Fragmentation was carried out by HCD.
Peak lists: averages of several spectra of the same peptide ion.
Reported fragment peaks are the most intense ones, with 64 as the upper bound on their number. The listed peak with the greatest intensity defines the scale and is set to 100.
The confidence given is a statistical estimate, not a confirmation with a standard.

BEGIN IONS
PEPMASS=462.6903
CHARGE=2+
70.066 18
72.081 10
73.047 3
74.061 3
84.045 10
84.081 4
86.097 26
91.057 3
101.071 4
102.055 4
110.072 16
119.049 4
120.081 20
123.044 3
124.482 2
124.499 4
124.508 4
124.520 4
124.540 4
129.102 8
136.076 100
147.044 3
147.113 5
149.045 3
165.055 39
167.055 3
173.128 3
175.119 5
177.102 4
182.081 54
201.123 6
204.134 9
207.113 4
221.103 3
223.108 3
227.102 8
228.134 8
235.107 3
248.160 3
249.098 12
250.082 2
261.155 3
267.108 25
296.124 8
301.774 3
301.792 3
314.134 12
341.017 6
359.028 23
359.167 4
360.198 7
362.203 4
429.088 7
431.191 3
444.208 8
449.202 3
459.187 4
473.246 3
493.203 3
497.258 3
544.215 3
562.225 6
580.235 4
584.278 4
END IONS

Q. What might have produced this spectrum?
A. EHPESYY, 0.98

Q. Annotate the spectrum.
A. 136.076 is immonium Y; 182.081 is y1; 267.108 is b2; 70.066 is immonium P; 110.072 is immonium H; 249.098 is b2-18; 314.134 is internal PES; 84.045 is immonium E-18; 296.124 is internal PES-18; 227.102 is internal PE; 562.225 is b5-18; 580.235 is b5; 102.055 is a1; 493.203 is b4

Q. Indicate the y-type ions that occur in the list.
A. y1.

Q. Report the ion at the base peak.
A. m/z 136.076 represents immonium Y, namely the immonium ion of tyrosine.